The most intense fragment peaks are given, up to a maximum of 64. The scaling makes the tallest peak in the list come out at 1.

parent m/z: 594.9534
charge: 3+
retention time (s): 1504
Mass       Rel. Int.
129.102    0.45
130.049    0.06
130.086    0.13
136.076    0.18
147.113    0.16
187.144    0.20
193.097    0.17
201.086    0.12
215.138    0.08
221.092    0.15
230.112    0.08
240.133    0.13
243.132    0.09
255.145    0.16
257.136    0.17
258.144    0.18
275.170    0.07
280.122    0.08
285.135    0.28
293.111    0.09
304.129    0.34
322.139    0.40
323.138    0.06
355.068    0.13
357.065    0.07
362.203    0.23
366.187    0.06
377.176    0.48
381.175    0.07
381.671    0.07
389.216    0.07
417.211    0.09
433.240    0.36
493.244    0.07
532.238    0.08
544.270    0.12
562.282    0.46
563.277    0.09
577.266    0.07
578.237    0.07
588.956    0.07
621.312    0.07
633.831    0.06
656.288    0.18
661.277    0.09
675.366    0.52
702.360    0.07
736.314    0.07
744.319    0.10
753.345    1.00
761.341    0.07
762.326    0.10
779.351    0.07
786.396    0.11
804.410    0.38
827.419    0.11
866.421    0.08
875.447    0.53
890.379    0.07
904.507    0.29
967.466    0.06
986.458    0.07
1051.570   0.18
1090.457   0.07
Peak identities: y1+ 147.113, y2+ 275.170, y3+ 362.203, y4+ 433.240, y5+ 562.282, y6+ 675.366, y7+ 804.410, y8+ 875.447, b6+ 779.351, y1-H2O+ 129.102, y1-NH3+ 130.086, y2-NH3+ 258.144, y5-H2O+ 544.270, y7-H2O+ 786.396, b2-NH3+ 240.133, b4-NH3+ 532.238, b5-NH3+ 661.277, b6-H2O+ 761.341, b6-NH3+ 762.326, b6-H2O++ 381.175, b6-NH3++ 381.671, b9-NH3+ 1090.457, int AE 201.086, int EL-CO 215.138, int TQ 230.112, int EL 243.132, int YE 293.111, Imm-Y 136.076
Best hit: QKYEETQAELEASQK selected as M+1
Match confidence: 0.60
Not ruled out: QKYEETQ(+0.98)AELEASQK, 0.20; Q(+0.98)KYEETQAELEASQK, 0.10
Protein: Myosin-4 (Myh4, Q5SX39) | Residues: 1462-1476 | Organism: Mus musculus

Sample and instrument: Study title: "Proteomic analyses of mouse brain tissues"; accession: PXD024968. The sample was sourced from Mus musculus. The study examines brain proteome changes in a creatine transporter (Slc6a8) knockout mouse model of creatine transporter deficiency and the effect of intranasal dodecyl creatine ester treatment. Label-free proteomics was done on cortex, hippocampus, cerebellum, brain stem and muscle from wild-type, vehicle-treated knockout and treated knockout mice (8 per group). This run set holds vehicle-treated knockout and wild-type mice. Proteins were subjected to digestion with trypsin. Recorded with HCD fragmentation (instrument: Q Exactive HF).